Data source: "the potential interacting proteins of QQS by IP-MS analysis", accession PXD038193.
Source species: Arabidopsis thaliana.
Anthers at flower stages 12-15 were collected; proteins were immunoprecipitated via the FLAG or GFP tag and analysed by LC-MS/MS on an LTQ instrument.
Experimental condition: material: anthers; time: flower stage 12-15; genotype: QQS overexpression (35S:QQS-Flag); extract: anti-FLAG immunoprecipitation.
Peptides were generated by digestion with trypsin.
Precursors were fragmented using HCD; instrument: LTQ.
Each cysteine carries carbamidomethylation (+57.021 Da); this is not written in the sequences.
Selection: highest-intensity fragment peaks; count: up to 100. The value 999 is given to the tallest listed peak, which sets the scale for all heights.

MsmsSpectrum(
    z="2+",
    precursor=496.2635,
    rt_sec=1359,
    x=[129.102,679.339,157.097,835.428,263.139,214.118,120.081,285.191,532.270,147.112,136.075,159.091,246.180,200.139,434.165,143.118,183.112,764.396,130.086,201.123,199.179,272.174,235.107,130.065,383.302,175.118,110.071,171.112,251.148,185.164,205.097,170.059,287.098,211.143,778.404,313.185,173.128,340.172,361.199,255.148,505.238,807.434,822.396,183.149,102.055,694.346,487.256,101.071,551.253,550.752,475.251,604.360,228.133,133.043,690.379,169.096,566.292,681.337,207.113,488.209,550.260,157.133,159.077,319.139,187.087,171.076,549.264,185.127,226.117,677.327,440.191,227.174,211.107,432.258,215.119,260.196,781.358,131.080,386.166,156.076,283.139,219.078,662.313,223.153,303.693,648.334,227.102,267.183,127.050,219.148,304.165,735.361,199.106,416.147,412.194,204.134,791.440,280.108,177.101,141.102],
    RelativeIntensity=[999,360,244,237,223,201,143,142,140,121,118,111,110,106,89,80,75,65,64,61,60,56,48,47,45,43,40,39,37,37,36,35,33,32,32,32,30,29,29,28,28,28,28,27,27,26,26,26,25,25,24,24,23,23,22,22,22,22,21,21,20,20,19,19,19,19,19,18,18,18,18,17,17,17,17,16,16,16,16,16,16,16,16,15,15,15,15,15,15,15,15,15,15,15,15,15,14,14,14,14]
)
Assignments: 120.081 F immonium, 129.102 a2, 130.086 y1-17, 147.112 y1, 157.097 b2, 177.101 internal-FG-28, 205.097 internal-FG, 214.118 b3, 246.180 y2, 285.191 a4, 287.098 internal-GND, 304.165 internal-GVF, 313.185 b4, 319.139 internal-FGN, 340.172 y6^2, 386.166 internal-GNDV, 434.165 internal-FGND, 475.251 y4, 487.256 parent-18^2, 532.270 y5, 662.313 y6-17, 679.339 y6, 778.404 y7, 835.428 y8
Suggested sequence: GVGVFGNDVK, high
Modified residues: none; Molecular formula: C44H70N12O14; Calculated monoisotopic mass: 990.5134 Da; Intensity explained: 56%; Bond coverage: 7 of 9; Neutral mass: 990.512 Da